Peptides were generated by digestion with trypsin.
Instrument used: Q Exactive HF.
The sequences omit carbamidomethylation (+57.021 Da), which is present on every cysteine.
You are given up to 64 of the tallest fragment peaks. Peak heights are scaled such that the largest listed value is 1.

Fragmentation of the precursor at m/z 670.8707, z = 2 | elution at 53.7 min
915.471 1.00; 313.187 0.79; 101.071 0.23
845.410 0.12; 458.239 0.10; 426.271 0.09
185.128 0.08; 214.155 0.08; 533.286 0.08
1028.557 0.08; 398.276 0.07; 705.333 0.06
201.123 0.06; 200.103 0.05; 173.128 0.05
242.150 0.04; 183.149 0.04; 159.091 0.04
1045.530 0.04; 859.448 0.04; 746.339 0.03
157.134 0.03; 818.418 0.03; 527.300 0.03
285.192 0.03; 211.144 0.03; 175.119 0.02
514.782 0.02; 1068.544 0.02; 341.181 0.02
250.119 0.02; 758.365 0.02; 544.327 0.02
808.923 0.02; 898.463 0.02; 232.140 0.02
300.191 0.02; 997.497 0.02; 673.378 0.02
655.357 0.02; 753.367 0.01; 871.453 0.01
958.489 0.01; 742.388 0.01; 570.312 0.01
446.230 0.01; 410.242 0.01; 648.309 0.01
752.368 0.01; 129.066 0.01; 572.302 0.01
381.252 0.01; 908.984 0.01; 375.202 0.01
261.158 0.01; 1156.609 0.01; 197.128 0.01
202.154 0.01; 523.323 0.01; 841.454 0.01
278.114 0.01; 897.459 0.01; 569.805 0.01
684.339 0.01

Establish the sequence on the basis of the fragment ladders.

The precursor, m/z 670.8707 with charge state 2+, has neutral mass 1339.727 Da.

y ions, from the C-terminus, starting at water plus a proton (19.018):
y1 175.119: +156.101 = R
y2 232.140: +57.021 = G
y? 533.286: +301.146 = a gap, left open
y? 648.309: +115.023 = D
y? 705.333: +57.024 = G
y? 818.418: +113.085 = L/I
y? 915.471: +97.053 = P
y? 1028.557: +113.086 = L/I
y? 1156.609: +128.052 = Q
Spacing between the final y ion and MH+: 184.13 = possibly A + L/I (order not shown)

b series, read from the N-terminus, starting from a proton (1.007):
b2 185.128: +184.121 = possibly A + L/I (order not shown)
b3 313.187: +128.059 = Q
b4 426.271: +113.084 = L/I
b5 523.323: +97.052 = P

Together the steps give <gap 184.121>QLPLGD<gap 301.146>GR, with each open stretch written as its mass. L = Leu or Ile.

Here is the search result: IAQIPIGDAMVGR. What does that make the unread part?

- IA: calculated 184.121, observed 184.121
- AMV: calculated 301.146, observed 301.146
The whole peptide comes to 1339.728 Da, against 1339.727 measured.

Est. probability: 0.99
Annotated peaks:
101.07: immonium Q
157.13: a2
175.12: y1
183.15: int(IP-CO)
185.13: b2
200.10: int(AQ)
211.14: int(IP)
214.16: int(QI-CO)
232.14: y2
242.15: int(QI)
285.19: a3
313.19: b3
381.25: int(IPIG)
398.28: a4
410.24: int(AQIP)
426.27: b4
458.24: y9++
514.78: y10++
523.32: b5
533.29: y5
569.81: y11-H2O++
570.31: y11-H2O++ M+1
648.31: y6
705.33: y7
818.42: y8
897.46: y9-H2O
915.47: y9
1028.56: y10
1156.61: y11